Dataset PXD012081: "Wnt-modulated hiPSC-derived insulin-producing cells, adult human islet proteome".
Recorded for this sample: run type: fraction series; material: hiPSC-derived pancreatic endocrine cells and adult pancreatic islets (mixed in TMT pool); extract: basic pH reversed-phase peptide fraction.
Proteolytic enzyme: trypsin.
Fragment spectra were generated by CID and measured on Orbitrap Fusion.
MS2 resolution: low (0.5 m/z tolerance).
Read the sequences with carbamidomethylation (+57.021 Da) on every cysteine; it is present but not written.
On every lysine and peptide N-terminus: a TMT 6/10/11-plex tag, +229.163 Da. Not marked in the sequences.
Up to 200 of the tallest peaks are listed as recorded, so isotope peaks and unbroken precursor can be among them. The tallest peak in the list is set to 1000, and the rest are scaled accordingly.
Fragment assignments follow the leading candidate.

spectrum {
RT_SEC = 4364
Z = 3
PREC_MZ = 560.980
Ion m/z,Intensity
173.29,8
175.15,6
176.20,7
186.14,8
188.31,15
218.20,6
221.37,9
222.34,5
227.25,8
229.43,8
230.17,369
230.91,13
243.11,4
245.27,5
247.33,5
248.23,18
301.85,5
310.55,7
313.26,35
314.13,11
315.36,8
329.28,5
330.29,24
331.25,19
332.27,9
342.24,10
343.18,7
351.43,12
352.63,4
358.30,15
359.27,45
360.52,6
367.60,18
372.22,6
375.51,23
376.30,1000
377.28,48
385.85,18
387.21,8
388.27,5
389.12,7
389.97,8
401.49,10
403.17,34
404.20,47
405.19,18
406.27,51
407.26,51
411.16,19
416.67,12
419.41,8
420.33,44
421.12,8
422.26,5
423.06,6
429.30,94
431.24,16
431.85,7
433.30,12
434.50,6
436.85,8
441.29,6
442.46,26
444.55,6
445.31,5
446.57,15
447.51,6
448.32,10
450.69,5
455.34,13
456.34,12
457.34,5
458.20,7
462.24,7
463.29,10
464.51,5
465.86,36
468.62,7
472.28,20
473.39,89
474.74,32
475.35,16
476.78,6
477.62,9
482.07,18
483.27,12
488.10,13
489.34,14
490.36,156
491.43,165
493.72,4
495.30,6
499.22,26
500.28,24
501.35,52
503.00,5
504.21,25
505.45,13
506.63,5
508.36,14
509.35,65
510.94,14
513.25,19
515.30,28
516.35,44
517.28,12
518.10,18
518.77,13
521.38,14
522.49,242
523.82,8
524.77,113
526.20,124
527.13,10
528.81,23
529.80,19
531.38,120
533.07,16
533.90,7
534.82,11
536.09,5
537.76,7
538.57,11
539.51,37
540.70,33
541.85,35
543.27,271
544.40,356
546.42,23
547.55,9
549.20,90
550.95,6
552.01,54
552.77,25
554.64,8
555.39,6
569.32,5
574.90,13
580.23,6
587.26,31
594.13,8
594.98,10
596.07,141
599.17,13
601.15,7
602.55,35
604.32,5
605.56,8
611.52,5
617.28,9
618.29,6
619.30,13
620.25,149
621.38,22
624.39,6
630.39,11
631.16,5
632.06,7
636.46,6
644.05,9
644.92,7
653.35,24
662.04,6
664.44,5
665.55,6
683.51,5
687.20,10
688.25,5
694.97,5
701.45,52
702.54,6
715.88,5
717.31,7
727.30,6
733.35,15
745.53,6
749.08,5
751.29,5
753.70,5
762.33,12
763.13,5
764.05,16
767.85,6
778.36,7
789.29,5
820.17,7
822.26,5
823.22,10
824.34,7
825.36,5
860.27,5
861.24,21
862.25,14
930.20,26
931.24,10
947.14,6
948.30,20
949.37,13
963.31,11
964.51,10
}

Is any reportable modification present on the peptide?
No modifications to list.

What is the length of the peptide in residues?
It has 11 residues.

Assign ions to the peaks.
y1 = 376.30, y2 = 491.43, y7^2 = 526.20, b2 = 442.46, b5 = 701.45, b7^2 = 474.74, b8^2 = 531.38, b9^2 = 596.07, b10^2 = 653.35, y1-17 = 359.27, y2-18 = 473.39, b8-18^2 = 522.49, a3 = 501.35, y3 or y9^2 = 620.25, y1+i = 377.28, b5+i = 702.54

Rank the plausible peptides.
  VISTACSLEDK, 0.99

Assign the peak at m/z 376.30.
Ion: y1. m/z: 376.30. Corresponds to the last residue (K), charge 1+.

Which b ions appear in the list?
b2, b5, b7, b8, b9 and b10.

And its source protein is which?
Quinone oxidoreductase-like protein 1 (CRYZL1, O95825), residues 172 to 182.

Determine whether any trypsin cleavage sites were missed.
No missed cleavages.